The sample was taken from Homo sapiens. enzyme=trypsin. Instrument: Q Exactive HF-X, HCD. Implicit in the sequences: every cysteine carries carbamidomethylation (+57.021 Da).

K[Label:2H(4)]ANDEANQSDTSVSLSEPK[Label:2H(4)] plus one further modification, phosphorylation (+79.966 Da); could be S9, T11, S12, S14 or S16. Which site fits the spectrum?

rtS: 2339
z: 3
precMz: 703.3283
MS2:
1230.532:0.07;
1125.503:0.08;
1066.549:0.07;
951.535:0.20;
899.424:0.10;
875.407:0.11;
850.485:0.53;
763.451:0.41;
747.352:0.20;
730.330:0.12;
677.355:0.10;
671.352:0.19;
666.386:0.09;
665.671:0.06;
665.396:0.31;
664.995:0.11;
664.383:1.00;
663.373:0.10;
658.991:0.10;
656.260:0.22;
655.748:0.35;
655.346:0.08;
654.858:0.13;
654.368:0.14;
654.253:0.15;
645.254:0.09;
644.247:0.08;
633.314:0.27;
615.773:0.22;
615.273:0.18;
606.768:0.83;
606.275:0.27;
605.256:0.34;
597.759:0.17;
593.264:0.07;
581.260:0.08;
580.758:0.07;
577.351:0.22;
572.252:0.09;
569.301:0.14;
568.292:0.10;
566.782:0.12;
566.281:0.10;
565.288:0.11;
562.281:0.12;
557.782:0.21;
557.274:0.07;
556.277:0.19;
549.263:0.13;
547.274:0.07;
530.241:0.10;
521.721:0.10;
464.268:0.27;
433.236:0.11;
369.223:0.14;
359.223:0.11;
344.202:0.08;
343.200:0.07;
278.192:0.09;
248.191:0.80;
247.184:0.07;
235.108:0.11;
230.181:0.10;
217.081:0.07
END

Site assignment: S9 (K[Label:2H(4)]ANDEANQS[Phospho]DTSVSLSEPK[Label:2H(4)]). When tested against y9 at 951.535 and y10 at 1066.549, the placement at S9 holds and the placement at T11 does not. The ions y8 at 850.485, y9 at 951.535 and y10 at 1066.549 fit S9 and not S12. The ions y6 at 664.383, y7 at 763.451 and y8 at 850.485 fit S9 and not S14.

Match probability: 99%
Peaks accounted for: 217.081: int. DT | 230.181: y2-H2O | 248.191: y2 | 359.223: y3-H2O | 433.236: b4 | 464.268: y4 | 530.241: b10-H3PO4++ | 562.281: b5 | 568.292: y11-H3PO4++ | 577.351: y5 | 580.758: b11-H3PO4++ | 581.260: b11-H3PO4++ iso1 | 633.314: b6 | 664.383: y6 | 730.330: b7-NH3 | 747.352: b7 | 763.451: y7 | 850.485: y8 | 875.407: b8 | 951.535: y9 | 1066.549: y10